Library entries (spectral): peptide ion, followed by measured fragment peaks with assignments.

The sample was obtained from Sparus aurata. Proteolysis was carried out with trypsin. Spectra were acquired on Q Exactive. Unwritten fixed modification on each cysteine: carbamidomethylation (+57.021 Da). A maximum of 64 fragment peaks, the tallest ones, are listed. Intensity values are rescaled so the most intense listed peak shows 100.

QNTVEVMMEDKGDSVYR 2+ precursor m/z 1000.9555
144.322 25
171.168 21
196.441 26
217.423 20
221.518 18
226.082 30 b2-NH3
243.108 50 b2
317.246 23
327.130 27 b3-NH3
339.166 19
344.156 40 b3
352.955 18
426.198 50 b4-NH3
441.988 21
443.223 20 b4
517.549 23
524.282 62 y4
554.253 28 b5-H2O
555.242 39 b5-NH3
654.306 44 b6-NH3
665.780 22
696.329 33 y6
715.329 33 y12²⁺
770.532 23
779.841 32 y13²⁺
785.778 29
824.424 86 y7
903.161 21
939.457 26 y8
983.439 23
991.950 30 p-H2O²⁺
992.448 63 p-NH3²⁺
1068.494 42 y9
1199.533 55 y10
1282.110 24
1330.573 100 y11
1429.646 62 y12
1558.680 60 y13
1560.709 40
1657.754 36 y14
1768.075 28
Certainty: 99%

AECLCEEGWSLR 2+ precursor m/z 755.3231
104.281 14
110.498 16
125.212 13
130.065 14
133.043 47 immonium C(cam)
136.076 18
149.790 15
158.971 14
164.450 13
173.092 21 a2
183.148 18
196.443 17
199.144 19
204.080 19
204.709 14
231.237 14
234.738 15
242.149 16
246.126 38
258.588 15
282.875 24
344.888 13
361.116 25 b3
375.234 30 y3
460.132 14
475.404 15
600.679 15
618.333 21 y5
680.277 15
747.377 25 y6
785.789 19
876.414 24 y7
919.412 16
1036.454 100 y8
1149.531 24 y9
1321.156 15
Certainty: 99%